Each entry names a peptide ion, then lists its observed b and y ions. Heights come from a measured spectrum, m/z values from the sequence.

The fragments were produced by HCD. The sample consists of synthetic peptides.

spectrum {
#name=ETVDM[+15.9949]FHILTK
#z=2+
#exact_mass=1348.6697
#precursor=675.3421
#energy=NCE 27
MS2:
m/z=147.11; rel=39; id=y1
m/z=231.10; rel=34; id=b2
m/z=248.16; rel=69; id=y2
m/z=330.17; rel=3; id=b3
m/z=361.24; rel=60; id=y3
m/z=445.19; rel=8; id=b4
m/z=453.25; rel=22; id=y7++
m/z=474.33; rel=38; id=y4
m/z=510.76; rel=42; id=y8++
m/z=560.30; rel=74; id=y9++
m/z=592.23; rel=5; id=b5
m/z=610.82; rel=36; id=y10++
m/z=739.30; rel=3; id=b6
m/z=758.46; rel=41; id=y6
m/z=876.36; rel=19; id=b7
m/z=905.49; rel=28; id=y7
m/z=989.44; rel=27; id=b8
m/z=1020.52; rel=100; id=y8
m/z=1102.52; rel=27; id=b9
m/z=1119.59; rel=42; id=y9
m/z=1203.57; rel=11; id=b10
}

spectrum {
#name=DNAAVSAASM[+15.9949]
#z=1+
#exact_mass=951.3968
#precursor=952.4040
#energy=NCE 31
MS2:
m/z=166.05; rel=31; id=y1
m/z=230.08; rel=23; id=b2
m/z=253.09; rel=82; id=y2
m/z=301.11; rel=84; id=b3
m/z=324.12; rel=35; id=y3
m/z=372.15; rel=100; id=b4
m/z=395.16; rel=18; id=y4
m/z=471.22; rel=36; id=b5
m/z=482.19; rel=35; id=y5
m/z=558.25; rel=12; id=b6
m/z=629.29; rel=17; id=b7
m/z=700.33; rel=15; id=b8
}

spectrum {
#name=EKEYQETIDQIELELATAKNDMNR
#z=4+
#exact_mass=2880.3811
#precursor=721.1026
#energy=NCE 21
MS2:
m/z=424.71; rel=1; id=y7++
m/z=454.70; rel=7; id=b7++
m/z=475.23; rel=4; id=y8++
m/z=502.25; rel=8; id=y13+++
m/z=510.75; rel=5; id=y9++
m/z=511.25; rel=8; id=b8++
m/z=539.95; rel=5; id=y14+++
m/z=550.25; rel=2; id=b4
m/z=567.29; rel=7; id=y10++
m/z=568.76; rel=9; id=b9++
m/z=582.63; rel=4; id=y15+++
m/z=620.98; rel=9; id=y16+++
m/z=631.81; rel=12; id=y11++
m/z=632.79; rel=21; id=b10++
m/z=649.27; rel=2; id=y5
m/z=658.67; rel=6; id=y17+++
m/z=678.31; rel=3; id=b5
m/z=688.35; rel=32; id=y12++
m/z=689.33; rel=20; id=b11++
m/z=692.35; rel=4; id=y18+++
m/z=735.37; rel=3; id=y19+++
m/z=752.87; rel=100; id=y13++
m/z=778.05; rel=1; id=y20+++
m/z=807.35; rel=4; id=b6
m/z=809.42; rel=40; id=y14++
m/z=873.45; rel=18; id=y15++
m/z=875.42; rel=2; id=y22+++
m/z=908.40; rel=10; id=b7
m/z=930.96; rel=49; id=y16++
m/z=931.46; rel=49; id=b15++
m/z=987.50; rel=20; id=y17++
m/z=1021.48; rel=7; id=b8
m/z=1038.03; rel=3; id=y18++
m/z=1136.51; rel=4; id=b9
m/z=1264.57; rel=7; id=b10
}

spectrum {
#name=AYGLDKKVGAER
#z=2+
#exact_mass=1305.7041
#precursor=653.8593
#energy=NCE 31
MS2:
m/z=175.12; rel=41; id=y1
m/z=235.11; rel=24; id=b2
m/z=292.13; rel=53; id=b3
m/z=394.24; rel=18; id=y7++
m/z=432.22; rel=41; id=y4
m/z=451.76; rel=12; id=y8++
m/z=508.30; rel=18; id=y9++
m/z=520.24; rel=18; id=b5
m/z=531.29; rel=47; id=y5
m/z=536.81; rel=100; id=y10++
m/z=618.34; rel=53; id=y11++
m/z=659.38; rel=59; id=y6
m/z=776.43; rel=12; id=b7
m/z=787.48; rel=47; id=y7
m/z=875.50; rel=12; id=b8
m/z=902.51; rel=47; id=y8
m/z=1072.61; rel=35; id=y10
m/z=1132.60; rel=6; id=b11
}

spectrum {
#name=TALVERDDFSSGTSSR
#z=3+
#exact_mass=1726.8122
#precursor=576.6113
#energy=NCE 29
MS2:
m/z=173.09; rel=28; id=b2
m/z=175.12; rel=2; id=y1
m/z=286.18; rel=9; id=b3
m/z=349.18; rel=3; id=y3
m/z=450.23; rel=4; id=y4
m/z=450.72; rel=1; id=b8++
m/z=507.25; rel=15; id=y5
m/z=594.28; rel=16; id=y6
m/z=607.77; rel=5; id=y11++
m/z=672.29; rel=25; id=y12++
m/z=681.32; rel=12; id=y7
m/z=721.83; rel=58; id=y13++
m/z=778.37; rel=100; id=y14++
m/z=813.89; rel=12; id=y15++
m/z=828.38; rel=5; id=y8
m/z=900.44; rel=7; id=b8
m/z=943.41; rel=1; id=y9
m/z=1047.51; rel=3; id=b9
m/z=1134.54; rel=1; id=b10
}